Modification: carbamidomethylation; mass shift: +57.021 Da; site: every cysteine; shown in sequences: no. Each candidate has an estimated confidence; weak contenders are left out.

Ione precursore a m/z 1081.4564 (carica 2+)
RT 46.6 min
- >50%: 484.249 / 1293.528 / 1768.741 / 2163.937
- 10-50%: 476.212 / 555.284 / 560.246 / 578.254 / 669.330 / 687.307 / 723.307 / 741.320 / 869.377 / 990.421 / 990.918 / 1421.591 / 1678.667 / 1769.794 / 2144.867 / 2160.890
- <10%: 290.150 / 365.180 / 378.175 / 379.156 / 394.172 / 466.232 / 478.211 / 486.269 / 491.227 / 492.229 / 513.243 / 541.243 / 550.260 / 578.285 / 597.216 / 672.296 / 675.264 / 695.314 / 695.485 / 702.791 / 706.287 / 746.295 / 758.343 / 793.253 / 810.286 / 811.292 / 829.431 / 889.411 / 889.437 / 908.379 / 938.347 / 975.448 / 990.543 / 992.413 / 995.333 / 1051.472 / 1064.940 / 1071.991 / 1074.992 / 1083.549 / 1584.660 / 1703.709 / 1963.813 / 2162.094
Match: [-17.0265]-QAPNPSYQPM[+15.9949]CGYNAPPDR (99%)
Chemical formula: C92H132N26O31S2
Mass error: -0.5 ppm
Explained intensity: 66%
Bond coverage: 11 of 18
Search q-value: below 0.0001
Marked peaks: 290.150: y2, 394.172: b4, 466.232: y4-H2O, 476.212: internal-PSYQ, 484.249: y4, 491.227: b5, 550.260: a6, 555.284: y5, 560.246: b6-H2O, 578.254: b6, 669.330: y6, 687.307: internal-PNPSYQ, 702.791: y12-NH3++, 723.307: b7-H2O, 741.320: b7, 869.377: b8, 889.411: y8, 990.421: y17++, 990.918: y17++ M+1, 1293.528: y11, 1421.591: y12, 1584.660: y13, 1678.667: b15, 1768.741: y15

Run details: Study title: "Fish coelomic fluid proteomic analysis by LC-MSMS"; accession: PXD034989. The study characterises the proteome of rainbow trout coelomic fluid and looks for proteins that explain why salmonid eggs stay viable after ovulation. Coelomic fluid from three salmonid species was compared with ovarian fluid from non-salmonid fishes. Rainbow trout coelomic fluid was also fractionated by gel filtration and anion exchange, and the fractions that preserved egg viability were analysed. Digestion of the proteins employed trypsin. Instrument used: timsTOF Pro.